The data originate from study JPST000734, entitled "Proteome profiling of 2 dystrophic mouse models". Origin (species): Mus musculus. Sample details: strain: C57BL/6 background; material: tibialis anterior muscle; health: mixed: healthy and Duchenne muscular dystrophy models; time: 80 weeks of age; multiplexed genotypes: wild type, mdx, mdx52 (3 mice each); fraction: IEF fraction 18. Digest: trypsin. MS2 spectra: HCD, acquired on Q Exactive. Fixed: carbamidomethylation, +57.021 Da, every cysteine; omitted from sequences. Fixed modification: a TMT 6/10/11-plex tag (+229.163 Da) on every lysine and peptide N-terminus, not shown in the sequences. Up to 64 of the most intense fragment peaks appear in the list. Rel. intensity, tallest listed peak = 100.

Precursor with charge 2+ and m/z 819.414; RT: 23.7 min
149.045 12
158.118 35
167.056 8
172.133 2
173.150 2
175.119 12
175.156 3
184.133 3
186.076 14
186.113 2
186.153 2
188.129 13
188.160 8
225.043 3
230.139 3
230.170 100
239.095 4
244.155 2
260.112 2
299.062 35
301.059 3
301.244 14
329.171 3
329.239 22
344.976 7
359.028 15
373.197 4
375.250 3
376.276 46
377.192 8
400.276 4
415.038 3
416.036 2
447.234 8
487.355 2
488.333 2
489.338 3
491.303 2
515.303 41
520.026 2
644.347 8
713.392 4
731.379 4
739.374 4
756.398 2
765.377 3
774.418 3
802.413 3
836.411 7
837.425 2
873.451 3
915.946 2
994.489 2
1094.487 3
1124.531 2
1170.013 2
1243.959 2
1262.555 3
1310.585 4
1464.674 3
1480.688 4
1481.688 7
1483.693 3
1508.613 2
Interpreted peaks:
230.170: tag ion
301.244: a1
329.239: b1
376.276: y1
400.276: b2
491.303: y2
515.303: b3
644.347: b4
731.379: b5
765.377: y4
774.418: a6
802.413: b6
836.411: y5
873.451: b7
994.489: y7
1262.555: b10
Putative peptide: VADESAANCDK
Certainty: 99%
Modified residues: only the fixed ones
Chemical formula: C61[13C]8H114N16[15N]2O25S
Explained intensity: 49%
Cleavages seen: 9 of 10
Protein match: Albumin (Alb, P07724)
Protein's organism: Mus musculus
Peptide ends: one end was not made by the enzyme
Residues the ladder does not order: N8-C9